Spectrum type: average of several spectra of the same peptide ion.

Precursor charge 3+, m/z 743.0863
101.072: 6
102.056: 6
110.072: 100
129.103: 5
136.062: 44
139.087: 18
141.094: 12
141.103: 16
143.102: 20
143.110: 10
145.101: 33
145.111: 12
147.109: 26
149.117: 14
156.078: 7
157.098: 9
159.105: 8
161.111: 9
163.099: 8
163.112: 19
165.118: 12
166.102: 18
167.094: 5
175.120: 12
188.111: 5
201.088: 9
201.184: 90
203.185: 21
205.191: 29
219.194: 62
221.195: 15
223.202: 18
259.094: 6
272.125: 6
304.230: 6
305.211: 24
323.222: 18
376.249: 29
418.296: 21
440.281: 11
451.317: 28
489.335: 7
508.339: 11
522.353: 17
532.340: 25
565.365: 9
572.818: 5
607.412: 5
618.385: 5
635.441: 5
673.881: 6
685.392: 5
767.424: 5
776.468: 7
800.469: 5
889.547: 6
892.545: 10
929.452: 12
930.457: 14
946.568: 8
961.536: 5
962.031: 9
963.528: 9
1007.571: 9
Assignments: immonium H at 110.072; intact tag at 305.211; b1 at 418.296; y1 at 451.317; y2 at 508.339; b2 at 532.340; y8++ at 572.818; y3 at 607.412; b4 at 776.468; b5 at 889.547; y6 at 892.545; b6 at 946.568; y7 at 1007.571
Proposed sequence: [iTRAQ8plex]-LNPFIGHHN[Deamidated]GDIVGK[iTRAQ8plex]
Conf.: 99%
Alternatives: none
Molecular formula: C87[13C]14H159N27[15N]2O27 | Share of listed intensity explained: 25% | Protein: Aspartate ammonia-lyase (aspA, P0AC38) | Order not fixed by the main ion series: P3-F4, G10-I12

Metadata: The sample derives from Escherichia coli. Peptides were fragmented with HCD.